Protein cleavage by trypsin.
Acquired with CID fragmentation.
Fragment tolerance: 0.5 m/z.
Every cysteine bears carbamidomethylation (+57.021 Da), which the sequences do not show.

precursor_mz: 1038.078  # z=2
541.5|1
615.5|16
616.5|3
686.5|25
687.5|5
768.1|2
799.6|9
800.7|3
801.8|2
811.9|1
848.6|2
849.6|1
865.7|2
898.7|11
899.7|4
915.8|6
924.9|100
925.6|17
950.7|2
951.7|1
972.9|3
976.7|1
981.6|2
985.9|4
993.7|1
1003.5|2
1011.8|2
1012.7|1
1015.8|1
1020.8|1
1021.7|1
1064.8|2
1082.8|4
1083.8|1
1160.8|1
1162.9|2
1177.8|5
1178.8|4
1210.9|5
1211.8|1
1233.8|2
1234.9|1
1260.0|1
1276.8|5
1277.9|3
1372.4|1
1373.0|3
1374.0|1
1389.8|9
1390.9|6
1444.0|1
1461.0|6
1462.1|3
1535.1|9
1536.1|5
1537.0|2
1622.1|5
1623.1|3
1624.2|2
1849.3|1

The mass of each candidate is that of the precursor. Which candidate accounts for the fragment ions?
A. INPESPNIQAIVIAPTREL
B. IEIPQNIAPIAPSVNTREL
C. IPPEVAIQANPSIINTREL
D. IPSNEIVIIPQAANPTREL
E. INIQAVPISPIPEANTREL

A. The b and y ions that match come to 22 for A, 8 for B, 4 for C, 8 for D and 8 for E.

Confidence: very high
Annotation: 615.5 [y5] | 686.5 [y6] | 799.6 [y7] | 898.7 [y8] | 1082.8 [y10] | 1210.9 [y11] | 1535.1 [y14] | 768.1 [y14++] | 1622.1 [y15] | 924.9 [y17++] | 865.7 [b8] | 1177.8 [b11] | 1276.8 [b12] | 1389.8 [b13] | 1461.0 [b14] | 915.8 [y17-H2O++] | 848.6 [b8-NH3] | 616.5 [y5 M+1] | 687.5 [y6 M+1] | 800.7 [y7 M+1] | 899.7 [y8 M+1] | 1083.8 [y10 M+1] | 1178.8 [b11 M+1] | 1211.8 [y11 M+1] | 1277.9 [b12 M+1] | 1390.9 [b13 M+1] | 1462.1 [b14 M+1] | 1536.1 [y14 M+1] | 1623.1 [y15 M+1]